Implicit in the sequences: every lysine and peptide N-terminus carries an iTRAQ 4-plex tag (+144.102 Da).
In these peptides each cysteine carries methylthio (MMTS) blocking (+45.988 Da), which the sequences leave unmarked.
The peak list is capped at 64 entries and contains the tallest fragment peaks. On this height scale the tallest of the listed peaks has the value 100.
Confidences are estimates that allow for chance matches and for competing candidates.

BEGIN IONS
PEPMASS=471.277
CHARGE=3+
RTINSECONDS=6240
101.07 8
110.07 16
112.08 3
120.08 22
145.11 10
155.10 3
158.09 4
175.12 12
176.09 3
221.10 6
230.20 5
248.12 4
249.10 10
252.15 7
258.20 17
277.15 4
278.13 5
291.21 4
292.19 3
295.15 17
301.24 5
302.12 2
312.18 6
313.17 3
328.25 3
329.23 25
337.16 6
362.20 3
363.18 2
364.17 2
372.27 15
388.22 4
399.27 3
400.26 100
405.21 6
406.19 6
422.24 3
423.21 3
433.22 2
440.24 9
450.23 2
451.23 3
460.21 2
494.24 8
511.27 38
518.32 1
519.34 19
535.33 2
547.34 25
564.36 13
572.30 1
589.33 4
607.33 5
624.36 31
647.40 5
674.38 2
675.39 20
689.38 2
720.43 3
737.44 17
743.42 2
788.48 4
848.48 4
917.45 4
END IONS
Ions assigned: {"175.12": "y1 +R", "312.18": "y2 +H", "440.24": "y3 +Q", "511.27": "y4 +A", "624.36": "y5 +L", "737.44": "y6 +L", "258.20": "b1 +L", "329.23": "b2 +A", "400.26": "b3 +A", "547.34": "b4 +F", "675.39": "b5 +Q", "788.48": "b6 +L", "158.09": "y1-NH3", "295.15": "y2-NH3", "423.21": "y3-NH3", "494.24": "y4-NH3", "607.33": "y5-NH3", "720.43": "y6-NH3", "848.48": "y7-NH3", "230.20": "a1", "301.24": "a2", "372.27": "a3", "519.34": "a4", "647.40": "a5", "337.16": "internal AQH", "110.07": "H immonium", "120.08": "F immonium"}
Peptide: LAAFQLLAQHR
Reliability: secure, 99%
Alternatives: none in contention
Modifications: only the fixed ones
Calculated monoisotopic mass: 1410.8218 Da
Share of listed intensity explained: 75%
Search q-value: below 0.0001
Species: Acidithiobacillus ferrooxidans
Order taken from the database: none

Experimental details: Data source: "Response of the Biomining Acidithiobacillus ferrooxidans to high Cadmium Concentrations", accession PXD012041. The sample analysed here came from Acidithiobacillus ferrooxidans ATCC 53993. The sample: strain: ATCC 53993; material: cells; itraq mix: control (114), adapted to 100 mM CdSO4 (115), 60 min shock in 75 mM CdSO4 (116). Protein cleavage by trypsin. The mass spectrometer used for acquisition was TripleTOF 5600.